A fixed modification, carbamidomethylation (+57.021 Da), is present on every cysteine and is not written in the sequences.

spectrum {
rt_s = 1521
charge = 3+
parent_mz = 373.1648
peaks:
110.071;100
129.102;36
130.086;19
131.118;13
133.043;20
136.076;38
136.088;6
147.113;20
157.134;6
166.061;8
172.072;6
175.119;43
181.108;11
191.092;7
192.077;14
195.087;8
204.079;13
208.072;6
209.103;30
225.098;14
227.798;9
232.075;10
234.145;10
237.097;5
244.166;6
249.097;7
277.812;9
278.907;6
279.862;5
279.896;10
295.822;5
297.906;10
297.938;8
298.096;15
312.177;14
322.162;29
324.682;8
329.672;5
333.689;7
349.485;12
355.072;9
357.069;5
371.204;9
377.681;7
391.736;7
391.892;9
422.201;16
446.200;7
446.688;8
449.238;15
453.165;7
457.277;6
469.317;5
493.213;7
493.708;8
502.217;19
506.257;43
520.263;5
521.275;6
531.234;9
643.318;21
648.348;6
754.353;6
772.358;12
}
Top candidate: AHQSYCHSK
Confidence: high
Elemental formula: C46H68N16O15S; Error: -4.0 ppm; Explained intensity: 38%; Bond coverage: 6 of 8; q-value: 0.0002; Protein: Ran-binding protein 9 (Ranbp9, P69566); Species: Mus musculus; Residues the ladder does not order: Q3-Y5
Peak labels: {"110.071": "Imm-H", "136.076": "Imm-Y", "129.102": "y1-H2O+", "209.103": "b2+", "147.113": "y1+", "133.043": "Imm-C(cam)", "130.086": "y1-NH3+", "349.485": "y8+++", "181.108": "a2+", "234.145": "y2+", "371.204": "y3+", "531.234": "y4+", "446.688": "y7-NH3++", "191.092": "b2-H2O+"}
Looks chimeric with: LCAEHGHHR [z=3] - y1+ 175.119, y2+ 312.177, y3+ 449.238, y4+ 506.257, y5+ 643.318, y6+ 772.358

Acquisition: Species of origin: Mus musculus. The digest was prepared with trypsin. The instrument was Orbitrap Exploris 480, and the fragmentation method was HCD.